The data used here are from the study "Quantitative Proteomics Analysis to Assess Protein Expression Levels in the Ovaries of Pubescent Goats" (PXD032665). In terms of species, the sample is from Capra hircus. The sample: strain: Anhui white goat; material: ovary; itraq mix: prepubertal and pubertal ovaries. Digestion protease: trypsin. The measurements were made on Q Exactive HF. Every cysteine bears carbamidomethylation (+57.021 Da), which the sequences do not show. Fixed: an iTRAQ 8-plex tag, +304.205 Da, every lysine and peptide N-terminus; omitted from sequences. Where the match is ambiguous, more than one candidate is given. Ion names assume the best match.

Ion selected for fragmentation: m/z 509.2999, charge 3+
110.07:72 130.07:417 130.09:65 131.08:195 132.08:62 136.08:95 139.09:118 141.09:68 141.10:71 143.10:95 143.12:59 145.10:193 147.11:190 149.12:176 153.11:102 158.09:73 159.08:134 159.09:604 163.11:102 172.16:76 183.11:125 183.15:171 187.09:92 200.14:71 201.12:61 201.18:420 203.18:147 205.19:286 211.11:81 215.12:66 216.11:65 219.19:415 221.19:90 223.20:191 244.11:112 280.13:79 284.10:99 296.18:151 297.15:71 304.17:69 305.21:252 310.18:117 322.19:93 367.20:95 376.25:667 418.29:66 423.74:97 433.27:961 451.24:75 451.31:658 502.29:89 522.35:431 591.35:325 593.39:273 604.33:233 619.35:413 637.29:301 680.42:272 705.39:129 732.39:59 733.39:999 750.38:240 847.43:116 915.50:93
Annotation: 451.31 [y1+ +K], 522.35 [y2+ +A], 593.39 [y3+ +A], 680.42 [y4+ +S], 376.25 [b1+ +A], 433.27 [b2+ +G], 619.35 [b3+ +W], 733.39 [b4+ +N], 915.50 [b6-H2O+], 591.35 [a3+], 705.39 [a4+], 131.08 [int SA-CO], 159.08 [int SA], 244.11 [int GW], 159.09 [imm W], 305.21 [cleaved tag]
Call: AGWNLSAAK (firm)
Mods: only the fixed ones; Error: -6.2 ppm; Intensity explained: 51%; Cleavages seen: 8 of 8; Source protein: SRCR domain-containing protein (A0A452EPW9); Position in protein: 158-166; Taxon: Capra hircus; Order taken from the database: none